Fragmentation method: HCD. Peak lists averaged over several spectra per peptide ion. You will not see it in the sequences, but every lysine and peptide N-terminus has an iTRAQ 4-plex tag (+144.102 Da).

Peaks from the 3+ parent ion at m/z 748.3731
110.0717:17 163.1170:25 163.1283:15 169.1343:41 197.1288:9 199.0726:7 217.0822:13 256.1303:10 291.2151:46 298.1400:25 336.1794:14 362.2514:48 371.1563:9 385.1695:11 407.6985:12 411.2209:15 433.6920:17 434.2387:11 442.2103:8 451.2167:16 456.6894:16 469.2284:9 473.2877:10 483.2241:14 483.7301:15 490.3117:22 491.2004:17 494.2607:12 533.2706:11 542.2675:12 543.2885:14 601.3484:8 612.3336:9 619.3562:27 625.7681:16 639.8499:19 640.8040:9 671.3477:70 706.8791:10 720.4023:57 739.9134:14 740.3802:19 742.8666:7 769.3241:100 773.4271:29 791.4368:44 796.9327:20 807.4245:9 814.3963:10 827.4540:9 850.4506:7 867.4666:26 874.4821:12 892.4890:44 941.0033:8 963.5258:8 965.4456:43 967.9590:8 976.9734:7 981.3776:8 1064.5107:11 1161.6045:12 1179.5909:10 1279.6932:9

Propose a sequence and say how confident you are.
SLS[+79.9663]EQPVVDTATATEQAK
Conf.: strong, 85%
Alternatives: S[+79.9663]LSEQPVVDTATATEQAK, very weak, 15%
Localization is not certain.

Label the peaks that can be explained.
internal PV-CO	169.1343
internal PV	197.1288
internal DT-H2O	199.0726
internal DT	217.0822
y1	291.2151
y2	362.2514
internal PVVD	411.2209
y3-NH3	473.2877
y3	490.3117
b4-H3PO4	543.2885
y4-H2O	601.3484
y4	619.3562
b5-H3PO4	671.3477
y5	720.4023
b5	769.3241
y6-H2O	773.4271
y6	791.4368
b7-H3PO4	867.4666
y7-H2O	874.4821
y7	892.4890
y8	963.5258
b7	965.4456
b8	1064.5107
y10-H2O	1161.6045
y10	1179.5909